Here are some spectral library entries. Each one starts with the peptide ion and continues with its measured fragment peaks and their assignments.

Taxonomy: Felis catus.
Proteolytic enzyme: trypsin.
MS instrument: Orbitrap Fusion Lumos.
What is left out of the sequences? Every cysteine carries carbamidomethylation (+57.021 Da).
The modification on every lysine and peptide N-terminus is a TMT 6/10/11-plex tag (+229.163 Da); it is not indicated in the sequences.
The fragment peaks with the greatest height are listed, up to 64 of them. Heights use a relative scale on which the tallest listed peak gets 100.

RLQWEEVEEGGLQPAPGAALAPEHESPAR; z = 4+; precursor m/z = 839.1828
mass:101.07 | y:11 | annotation:immonium Q
mass:110.07 | y:14 | annotation:immonium H
mass:112.30 | y:6
mass:144.42 | y:7
mass:155.08 | y:8 | annotation:int(PG)
mass:156.15 | y:7
mass:178.24 | y:34
mass:183.04 | y:8
mass:183.63 | y:8
mass:218.29 | y:9
mass:226.12 | y:26 | annotation:int(QP)
mass:230.17 | y:27 | annotation:whole tag
mass:297.16 | y:17 | annotation:int(QPA)
mass:323.17 | y:12 | annotation:int(PAPG)
mass:348.67 | y:14 | annotation:y6++
mass:410.24 | y:12 | annotation:int(LQPA)
mass:413.07 | y:9
mass:413.20 | y:11 | annotation:y7++
mass:430.24 | y:14 | annotation:y4
mass:461.72 | y:14 | annotation:y8++
mass:487.44 | y:8
mass:490.29 | y:10
mass:585.83 | y:10 | annotation:b7++
mass:650.35 | y:29 | annotation:b8++
mass:655.86 | y:26
mass:679.29 | y:12
mass:701.38 | y:12
mass:714.87 | y:12 | annotation:b9++
mass:715.37 | y:14 | annotation:b9++ iso1
mass:743.38 | y:27 | annotation:b10++
mass:758.39 | y:16
mass:771.89 | y:100 | annotation:b11++
mass:783.42 | y:20
mass:807.34 | y:11
mass:814.43 | y:19
mass:818.94 | y:22
mass:828.43 | y:28 | annotation:b12++
mass:836.95 | y:13
mass:837.45 | y:15
mass:853.96 | y:16
mass:878.46 | y:16
mass:892.46 | y:66 | annotation:b13++
mass:898.96 | y:29
mass:902.50 | y:13
mass:920.43 | y:17
mass:922.44 | y:66 | annotation:y8
mass:957.18 | y:12
mass:993.47 | y:16 | annotation:y9
mass:994.48 | y:16 | annotation:y9 iso1
mass:1105.05 | y:12
mass:1177.61 | y:12 | annotation:y11
mass:1217.62 | y:10
mass:1233.58 | y:11
mass:1332.64 | y:11
mass:1402.70 | y:29 | annotation:y14
mass:1403.71 | y:38 | annotation:y14 iso1
Confidence: 99%

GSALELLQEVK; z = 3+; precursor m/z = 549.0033
mass:101.07 | y:3 | annotation:immonium Q
mass:102.05 | y:4 | annotation:immonium E
mass:104.18 | y:2
mass:104.80 | y:2
mass:110.07 | y:2
mass:111.84 | y:3
mass:118.25 | y:2
mass:120.08 | y:8
mass:122.02 | y:2
mass:131.75 | y:3
mass:136.08 | y:10
mass:145.73 | y:2
mass:161.48 | y:3
mass:167.90 | y:3
mass:230.17 | y:19 | annotation:whole tag
mass:241.08 | y:3
mass:242.15 | y:7 | annotation:int(LQ)
mass:344.20 | y:5
mass:357.72 | y:14 | annotation:y4-H2O++
mass:376.28 | y:51 | annotation:y1
mass:384.99 | y:4
mass:400.74 | y:6
mass:433.30 | y:14
mass:445.26 | y:12 | annotation:b3
mass:450.25 | y:22
mass:475.34 | y:43 | annotation:y2
mass:478.28 | y:5
mass:492.78 | y:5
mass:505.29 | y:4
mass:521.33 | y:19
mass:535.32 | y:38 | annotation:y7-H2O++
mass:546.38 | y:5
mass:556.29 | y:4
mass:558.34 | y:16 | annotation:b4
mass:586.37 | y:5 | annotation:y3-H2O
mass:604.39 | y:32 | annotation:y3
mass:607.37 | y:12
mass:617.41 | y:9
mass:659.39 | y:5 | annotation:a5
mass:683.09 | y:3
mass:687.39 | y:100 | annotation:b5
mass:714.43 | y:6 | annotation:y4-H2O
mass:715.42 | y:15 | annotation:y4-NH3
mass:720.45 | y:20
mass:732.44 | y:31 | annotation:y4
mass:788.44 | y:5
mass:800.47 | y:77 | annotation:b6
mass:816.43 | y:17
mass:833.53 | y:11
mass:845.53 | y:5 | annotation:y5
mass:913.55 | y:14 | annotation:b7
mass:929.51 | y:10
mass:1120.02 | y:4
mass:1141.31 | y:4
mass:1259.52 | y:4
Confidence: 99%

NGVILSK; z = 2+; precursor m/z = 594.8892
mass:101.07 | y:10
mass:102.05 | y:13
mass:110.07 | y:27
mass:120.08 | y:16
mass:136.08 | y:26
mass:175.12 | y:16
mass:178.24 | y:16
mass:214.09 | y:13
mass:215.15 | y:9
mass:226.12 | y:9
mass:230.17 | y:96 | annotation:whole tag
mass:325.19 | y:13
mass:344.21 | y:28 | annotation:b1
mass:358.23 | y:22
mass:373.24 | y:12 | annotation:a2
mass:376.28 | y:75 | annotation:y1
mass:388.20 | y:11
mass:400.28 | y:16
mass:401.24 | y:24 | annotation:b2
mass:407.78 | y:13
mass:433.29 | y:9
mass:457.30 | y:52
mass:463.31 | y:47 | annotation:y2
mass:472.31 | y:25 | annotation:a3
mass:489.36 | y:23
mass:499.34 | y:11
mass:500.30 | y:84 | annotation:b3
mass:531.28 | y:9
mass:576.39 | y:47 | annotation:y3
mass:585.39 | y:11 | annotation:a4
mass:585.89 | y:18 | annotation:prec-H2O++
mass:586.38 | y:66 | annotation:prec-NH3++
mass:588.43 | y:23
mass:613.39 | y:76 | annotation:b4
mass:617.30 | y:29
mass:617.33 | y:12
mass:658.36 | y:19
mass:670.41 | y:13
mass:681.30 | y:33
mass:689.48 | y:46 | annotation:y4
mass:693.88 | y:11
mass:726.47 | y:32 | annotation:b5
mass:730.38 | y:25
mass:746.37 | y:25
mass:783.49 | y:13
mass:788.54 | y:9 | annotation:y5
mass:795.38 | y:11
mass:813.49 | y:10
mass:814.54 | y:21
mass:844.46 | y:11
mass:845.56 | y:36 | annotation:y6
mass:847.44 | y:14
mass:874.43 | y:69
mass:888.07 | y:10
mass:894.45 | y:15
mass:958.69 | y:10
mass:959.61 | y:29
mass:988.52 | y:15
mass:1013.62 | y:19
mass:1030.64 | y:54
mass:1031.64 | y:62
mass:1032.64 | y:100
mass:1034.65 | y:63
mass:1072.53 | y:9
Confidence: 98%

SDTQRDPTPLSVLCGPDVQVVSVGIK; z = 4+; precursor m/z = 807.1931
mass:110.07 | y:18
mass:120.08 | y:21
mass:136.08 | y:17
mass:141.10 | y:8
mass:159.09 | y:8
mass:169.10 | y:8
mass:186.12 | y:16
mass:213.09 | y:9 | annotation:int(DP)
mass:214.12 | y:19
mass:230.17 | y:49 | annotation:whole tag
mass:270.11 | y:9 | annotation:int(GPD)
mass:327.20 | y:10 | annotation:int(VQV)
mass:376.28 | y:73 | annotation:y1
mass:429.66 | y:8
mass:430.14 | y:17 | annotation:int(CGPD)
mass:432.23 | y:10 | annotation:b2
mass:433.30 | y:29
mass:462.86 | y:9
mass:489.36 | y:25 | annotation:y2
mass:489.49 | y:8
mass:497.24 | y:8
mass:532.37 | y:16
mass:546.38 | y:84 | annotation:y3
mass:562.34 | y:21
mass:645.45 | y:29 | annotation:y4
mass:670.85 | y:16 | annotation:b10++
mass:684.38 | y:8
mass:697.03 | y:8
mass:705.37 | y:15 | annotation:b11-H2O++
mass:714.37 | y:29 | annotation:b11++
mass:732.41 | y:8
mass:732.48 | y:35 | annotation:y5
mass:744.41 | y:9
mass:745.75 | y:9
mass:754.90 | y:19 | annotation:b12-H2O++
mass:763.90 | y:45 | annotation:b12++
mass:798.44 | y:10
mass:799.42 | y:12 | annotation:b5-H2O
mass:802.53 | y:14
mass:820.44 | y:62 | annotation:b13++
mass:824.02 | y:12
mass:831.47 | y:9
mass:831.55 | y:32 | annotation:y6
mass:835.44 | y:15
mass:854.96 | y:10
mass:886.46 | y:15
mass:888.53 | y:14
mass:900.46 | y:49 | annotation:b14++
mass:928.97 | y:50 | annotation:b15++
mass:930.62 | y:11 | annotation:y7
mass:947.53 | y:12
mass:1004.08 | y:12
mass:1029.65 | y:10
mass:1035.01 | y:100 | annotation:b17++
mass:1084.55 | y:25 | annotation:b18++
mass:1085.04 | y:10
mass:1093.54 | y:11
mass:1100.68 | y:14
mass:1148.58 | y:39 | annotation:b19++
mass:1161.57 | y:10
mass:1170.56 | y:9
mass:1211.58 | y:11
mass:1455.77 | y:12
mass:1629.85 | y:9
Confidence: 99%